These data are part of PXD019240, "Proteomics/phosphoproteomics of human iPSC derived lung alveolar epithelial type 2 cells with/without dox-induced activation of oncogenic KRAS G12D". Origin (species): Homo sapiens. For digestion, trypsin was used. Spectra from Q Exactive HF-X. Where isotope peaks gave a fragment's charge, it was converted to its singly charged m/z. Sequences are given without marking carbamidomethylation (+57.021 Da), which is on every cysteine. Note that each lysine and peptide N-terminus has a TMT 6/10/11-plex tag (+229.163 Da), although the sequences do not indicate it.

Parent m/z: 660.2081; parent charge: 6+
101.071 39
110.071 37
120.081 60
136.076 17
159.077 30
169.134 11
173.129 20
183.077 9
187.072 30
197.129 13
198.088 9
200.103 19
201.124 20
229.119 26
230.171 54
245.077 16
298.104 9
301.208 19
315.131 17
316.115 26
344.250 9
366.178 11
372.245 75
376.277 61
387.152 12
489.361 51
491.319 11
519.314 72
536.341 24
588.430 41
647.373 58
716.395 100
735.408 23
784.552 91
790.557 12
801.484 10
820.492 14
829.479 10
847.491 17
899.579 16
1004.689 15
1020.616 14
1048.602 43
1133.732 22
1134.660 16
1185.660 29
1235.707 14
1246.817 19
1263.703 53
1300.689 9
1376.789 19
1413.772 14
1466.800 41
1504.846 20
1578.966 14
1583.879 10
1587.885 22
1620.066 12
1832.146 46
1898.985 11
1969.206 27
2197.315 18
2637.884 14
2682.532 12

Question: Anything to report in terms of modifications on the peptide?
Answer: None to report.

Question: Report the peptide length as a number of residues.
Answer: 30 residues.

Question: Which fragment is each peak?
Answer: 101.071 [Imm-Q]; 110.071 [Imm-H]; 120.081 [Imm-F]; 159.077 [int DA-CO]; 169.134 [int PV-CO]; 173.129 [int SL-CO]; 187.072 [int DA]; 197.129 [int PV]; 200.103 [int AQ]; 201.124 [int SL]; 229.119 [int LD]; 230.171 [whole tag]; 245.077 [int DE]; 298.104 [int ADE-H2O]; 301.208 [b1]; 315.131 [int DAQ]; 316.115 [int ADE]; 344.250 [y4(2+)]; 366.178 [int LDH]; 372.245 [b2]; 376.277 [y1]; 387.152 [int ADEA]; 489.361 [y2]; 491.319 [a3]; 519.314 [b3]; 588.430 [y3]; 647.373 [b4]; 716.395 [b5-H2O]; 784.552 [y5]; 820.492 [int PDLKH]; 829.479 [b6-H2O]; 847.491 [b6]; 899.579 [y6]; 1620.066 [y10]; 1832.146 [y12]; 1969.206 [y13]; 2197.315 [y15]; 2682.532 [y20]

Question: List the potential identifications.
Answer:
1. AAFQSLLDAQADEAVLDHPDLKHIDPVVLK (confidence 0.99)

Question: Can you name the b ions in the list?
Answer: b1, b2, b3, b4 and b6.

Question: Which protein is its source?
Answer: COMM domain-containing protein 3 (COMMD3, Q9UBI1), residues 31 to 60.

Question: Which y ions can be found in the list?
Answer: y1, y2, y3, y4, y5, y6, y10, y12, y13, y15 and y20.